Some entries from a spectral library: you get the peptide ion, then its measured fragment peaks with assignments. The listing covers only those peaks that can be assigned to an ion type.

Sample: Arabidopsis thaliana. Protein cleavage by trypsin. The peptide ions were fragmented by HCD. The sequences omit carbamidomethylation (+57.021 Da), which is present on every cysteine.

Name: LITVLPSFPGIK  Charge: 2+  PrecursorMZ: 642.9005
120.081	19	F immonium
129.102	19	y1-H2O
147.112	16	y1
199.180	70	a2
227.175	28	b2
260.196	12	y2
268.163	15	internal-PGI
310.212	31	b3-H2O
314.208	13	internal-ITV
328.222	33	b3
373.217	19	y7++
409.279	16	b4-H2O
414.271	98	y4
561.343	13	y5
745.423	100	y7
858.509	41	y8
1058.617	32	y10
ID confidence: confident

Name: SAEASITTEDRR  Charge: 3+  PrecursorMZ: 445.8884
131.081	100	a2
159.076	39	b2
166.114	14	y2++
175.119	74	y1
270.109	12	b3-H2O
288.119	9	b3
314.193	7	y2-NH3
331.220	22	y2
389.197	18	y6++
489.256	23	y8++
524.775	22	y9++
557.272	22	y4-H2O
575.287	7	y4
580.284	11	y10-H2O++
589.294	27	y10++
743.358	19	b8-H2O
760.358	29	y6-NH3
ID confidence: confident